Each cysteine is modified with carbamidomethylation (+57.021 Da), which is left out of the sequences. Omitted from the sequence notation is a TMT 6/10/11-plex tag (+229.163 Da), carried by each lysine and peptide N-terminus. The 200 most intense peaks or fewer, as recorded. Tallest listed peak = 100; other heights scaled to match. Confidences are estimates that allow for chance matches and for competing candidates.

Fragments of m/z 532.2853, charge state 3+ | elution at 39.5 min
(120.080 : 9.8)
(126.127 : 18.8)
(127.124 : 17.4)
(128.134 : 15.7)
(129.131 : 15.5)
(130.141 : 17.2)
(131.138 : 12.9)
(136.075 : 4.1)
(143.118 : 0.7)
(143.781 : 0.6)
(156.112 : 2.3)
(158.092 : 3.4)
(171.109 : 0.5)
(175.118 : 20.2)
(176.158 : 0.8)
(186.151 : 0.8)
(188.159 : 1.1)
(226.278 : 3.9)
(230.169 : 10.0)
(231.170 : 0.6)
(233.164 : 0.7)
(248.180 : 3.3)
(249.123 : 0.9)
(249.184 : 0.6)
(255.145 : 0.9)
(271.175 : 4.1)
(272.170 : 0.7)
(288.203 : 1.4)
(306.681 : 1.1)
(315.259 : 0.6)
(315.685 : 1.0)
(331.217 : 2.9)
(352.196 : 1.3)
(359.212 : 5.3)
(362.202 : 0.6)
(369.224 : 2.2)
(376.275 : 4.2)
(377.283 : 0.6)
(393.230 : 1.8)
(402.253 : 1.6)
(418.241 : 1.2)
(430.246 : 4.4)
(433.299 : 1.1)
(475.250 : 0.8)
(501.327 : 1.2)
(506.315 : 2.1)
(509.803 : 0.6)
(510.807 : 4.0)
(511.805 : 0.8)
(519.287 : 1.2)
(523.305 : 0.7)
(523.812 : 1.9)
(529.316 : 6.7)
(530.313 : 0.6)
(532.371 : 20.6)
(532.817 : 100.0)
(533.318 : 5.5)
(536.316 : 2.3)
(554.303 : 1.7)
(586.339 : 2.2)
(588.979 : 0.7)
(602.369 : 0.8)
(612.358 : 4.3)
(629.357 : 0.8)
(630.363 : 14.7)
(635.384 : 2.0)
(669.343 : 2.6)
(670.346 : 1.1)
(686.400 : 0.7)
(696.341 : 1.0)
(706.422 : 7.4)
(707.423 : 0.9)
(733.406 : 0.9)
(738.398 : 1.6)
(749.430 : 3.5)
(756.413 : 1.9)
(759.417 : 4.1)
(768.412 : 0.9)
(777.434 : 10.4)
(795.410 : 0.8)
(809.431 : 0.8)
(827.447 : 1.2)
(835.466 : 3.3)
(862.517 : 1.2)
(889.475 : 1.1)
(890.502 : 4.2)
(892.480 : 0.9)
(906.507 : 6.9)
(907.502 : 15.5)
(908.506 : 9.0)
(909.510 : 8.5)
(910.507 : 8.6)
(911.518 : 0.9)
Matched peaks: 175.118 [y1 +R]; 272.170 [y2 +P]; 369.224 [y3 +P]; 554.303 [y5 +GQ]; 393.230 [b1 +Y]; 506.315 [b2 +L]; 756.413 [b4 +YS]; 827.447 [b5 +A]; 158.092 [y1-NH3]; 255.145 [y2-NH3]; 352.196 [y3-NH3]; 738.398 [b4-H2O]; 809.431 [b5-H2O]; 136.075 [immonium Y]; 230.169 [cleaved tag]; 126.127 [tag reporter]; 127.124 [tag reporter]; 128.134 [tag reporter]; 129.131 [tag reporter]; 130.141 [tag reporter]; 131.138 [tag reporter]; 231.170 [cleaved tag 13C]
Best candidate: YLYSAVDGQPPR
Match probability: 0.99
Elemental formula: C70[13C]4H112N17[15N]O21; Mass error: -0.8 ppm; Bond coverage: 8 of 11; Source protein: Chondroitin sulfate synthase 1 (CHSY1, Q86X52); Stretches of unproven order: Y3-S4, V6-D7, G8-Q9

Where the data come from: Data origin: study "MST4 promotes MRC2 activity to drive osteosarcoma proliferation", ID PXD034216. Taxon: Homo sapiens. Sample details: strain: SaOS-2; material: osteosarcoma cells; tmt mix: MST4 overexpression and empty vector control, three replicates each. The peptides come from proteins digested with trypsin. Note that the data were acquired on Orbitrap Fusion with HCD fragmentation.